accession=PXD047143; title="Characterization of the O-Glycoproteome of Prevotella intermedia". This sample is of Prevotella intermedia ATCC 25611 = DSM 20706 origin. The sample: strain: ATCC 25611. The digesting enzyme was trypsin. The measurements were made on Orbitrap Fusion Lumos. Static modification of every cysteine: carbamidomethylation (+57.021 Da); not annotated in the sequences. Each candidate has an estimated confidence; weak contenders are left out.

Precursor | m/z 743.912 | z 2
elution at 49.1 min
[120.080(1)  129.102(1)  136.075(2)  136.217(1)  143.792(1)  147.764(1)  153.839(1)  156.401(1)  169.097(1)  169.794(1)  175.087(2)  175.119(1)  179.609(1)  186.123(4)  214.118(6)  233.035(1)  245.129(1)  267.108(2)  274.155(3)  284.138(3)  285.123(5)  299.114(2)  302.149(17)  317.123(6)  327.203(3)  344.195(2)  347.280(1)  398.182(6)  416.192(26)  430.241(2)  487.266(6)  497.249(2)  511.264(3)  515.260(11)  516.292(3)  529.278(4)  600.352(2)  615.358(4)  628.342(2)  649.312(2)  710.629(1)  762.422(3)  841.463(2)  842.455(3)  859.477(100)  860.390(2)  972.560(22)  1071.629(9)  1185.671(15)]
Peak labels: 175.12 is y1 | 516.29 is y6 | 615.36 is y7 | 762.42 is y8 | 859.48 is y9 | 430.24 is y9++ | 972.56 is y10 | 1071.63 is y11 | 1185.67 is y12 | 302.15 is b2 | 416.19 is b3 | 515.26 is b4 | 628.34 is b5 | 842.46 is y9-NH3 | 284.14 is b2-H2O | 398.18 is b3-H2O | 497.25 is b4-H2O | 274.16 is a2 | 487.27 is a4 | 600.35 is a5 | 186.12 is int. NV-CO | 214.12 is int. NV | 245.13 is int. PF | 317.12 is int. W[+15.9949]N | 327.20 is int. NVI | 344.20 is int. PFV | 529.28 is int. W[+15.9949]NVI | 120.08 is imm. F
Hits:
1. VW[+15.9949]NVIPFVGAGVGR (75%)